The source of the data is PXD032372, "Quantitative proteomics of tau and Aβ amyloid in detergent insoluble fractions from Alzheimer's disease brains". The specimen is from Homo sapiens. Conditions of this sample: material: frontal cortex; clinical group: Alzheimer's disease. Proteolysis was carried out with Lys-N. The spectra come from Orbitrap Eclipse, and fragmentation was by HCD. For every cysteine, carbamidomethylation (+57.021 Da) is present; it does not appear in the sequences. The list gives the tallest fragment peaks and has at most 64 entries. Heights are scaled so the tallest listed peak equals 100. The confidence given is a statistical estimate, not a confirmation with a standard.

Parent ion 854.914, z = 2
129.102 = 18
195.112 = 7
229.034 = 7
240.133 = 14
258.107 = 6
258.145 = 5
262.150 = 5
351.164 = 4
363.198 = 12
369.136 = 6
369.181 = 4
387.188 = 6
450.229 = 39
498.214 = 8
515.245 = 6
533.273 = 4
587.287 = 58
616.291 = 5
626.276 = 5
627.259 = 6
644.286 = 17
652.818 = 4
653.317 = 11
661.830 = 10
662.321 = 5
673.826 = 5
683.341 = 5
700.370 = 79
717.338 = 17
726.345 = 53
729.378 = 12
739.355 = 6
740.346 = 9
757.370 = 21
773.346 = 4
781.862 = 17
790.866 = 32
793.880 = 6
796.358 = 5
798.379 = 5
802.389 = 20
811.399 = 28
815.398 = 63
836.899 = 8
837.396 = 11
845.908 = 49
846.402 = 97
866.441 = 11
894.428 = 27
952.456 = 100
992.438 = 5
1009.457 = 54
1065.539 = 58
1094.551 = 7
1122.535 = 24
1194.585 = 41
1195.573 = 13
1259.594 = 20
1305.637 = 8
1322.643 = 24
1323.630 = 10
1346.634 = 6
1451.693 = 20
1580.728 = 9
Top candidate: KEEQELHDIHSTRS, near certain, 99%
Mods: none | Calculated monoisotopic mass: 1707.8176 Da | Intensity explained: 88% | Backbone bonds with an ion: 13 of 13 | Protein: Neuronal membrane glycoprotein M6-a (GPM6A, P51674) | Residues: 257-270 | Protein's organism: Homo sapiens | Observed mass: 1707.813 Da | Order not fixed by the main ion series: none
Matched peaks:
m/z 952.456: y8+
m/z 846.402: p-NH3++
m/z 700.370: y6+
m/z 815.398: y7+
m/z 1065.539: y9+
m/z 587.287: y5+
m/z 1009.457: b8+
m/z 726.345: y12++
m/z 845.908: p-H2O++
m/z 1194.585: y10+
m/z 450.229: y4+
m/z 790.866: y13++
m/z 894.428: b7+
m/z 1122.535: b9+
m/z 1322.643: y11+
m/z 757.370: b6+
m/z 1259.594: b10+
m/z 802.389: b13++
m/z 1451.693: y12+
m/z 781.862: y13-H2O++
m/z 717.338: y12-H2O++
m/z 644.286: b5+
m/z 240.133: b2-H2O+
m/z 729.378: a6+
m/z 363.198: y3+
m/z 653.317: y11-NH3++
m/z 661.830: y11++
m/z 740.346: b6-NH3+
m/z 1580.728: y13+
m/z 498.214: b4-NH3+
m/z 1094.551: a9+
m/z 387.188: b3+
m/z 793.880: b13-NH3++
m/z 1346.634: b11+
m/z 515.245: b4+
m/z 258.107: internal EQ
m/z 739.355: b6-H2O+
m/z 627.259: b5-NH3+
m/z 616.291: a5+
m/z 992.438: b8-NH3+
m/z 258.145: b2+
m/z 798.379: y7-NH3+
m/z 683.341: y6-NH3+
m/z 262.150: y2+
m/z 626.276: b5-H2O+
m/z 673.826: b11++
m/z 533.273: y9++
m/z 652.818: y11-H2O++